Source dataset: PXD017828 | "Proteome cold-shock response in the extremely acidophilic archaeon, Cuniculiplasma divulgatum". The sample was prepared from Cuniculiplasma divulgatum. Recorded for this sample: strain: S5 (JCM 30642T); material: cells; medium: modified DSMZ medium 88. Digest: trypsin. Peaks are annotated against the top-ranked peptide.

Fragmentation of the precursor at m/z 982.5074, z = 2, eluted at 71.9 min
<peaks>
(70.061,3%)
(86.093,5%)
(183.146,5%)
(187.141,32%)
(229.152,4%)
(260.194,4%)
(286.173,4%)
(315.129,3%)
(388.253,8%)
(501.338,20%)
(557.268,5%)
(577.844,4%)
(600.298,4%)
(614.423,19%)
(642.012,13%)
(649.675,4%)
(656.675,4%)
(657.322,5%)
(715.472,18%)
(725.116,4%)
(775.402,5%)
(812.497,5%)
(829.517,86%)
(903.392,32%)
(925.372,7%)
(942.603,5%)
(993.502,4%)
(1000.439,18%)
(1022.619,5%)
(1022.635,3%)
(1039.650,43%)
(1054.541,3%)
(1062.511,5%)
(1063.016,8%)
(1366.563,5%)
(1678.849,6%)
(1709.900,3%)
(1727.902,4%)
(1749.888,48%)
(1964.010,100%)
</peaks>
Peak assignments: 260.194 y(2) | 388.253 y(3) | 501.338 y(4) | 614.423 y(5) | 715.472 y(6) | 829.517 y(7) | 942.603 y(8) | 1039.650 y(9) | 775.402 y(14)++ | 1678.849 y(15) | 1749.888 y(16) | 286.173 b(3) | 600.298 b(6) | 657.322 b(7) | 925.372 b(9) | 812.497 y(7)-NH3 | 1022.619 y(9)-NH3 | 187.141 a(2) | 1964.010 precursor | 315.129 int(AEN)
Putative peptide: TLAENAGMDPINTLIQLK, carrying a sodium ion in place of a proton (+21.982 Da) at an undetermined site (90%)
Taxon: Cuniculiplasma divulgatum
Measured neutral mass: 1963.000 Da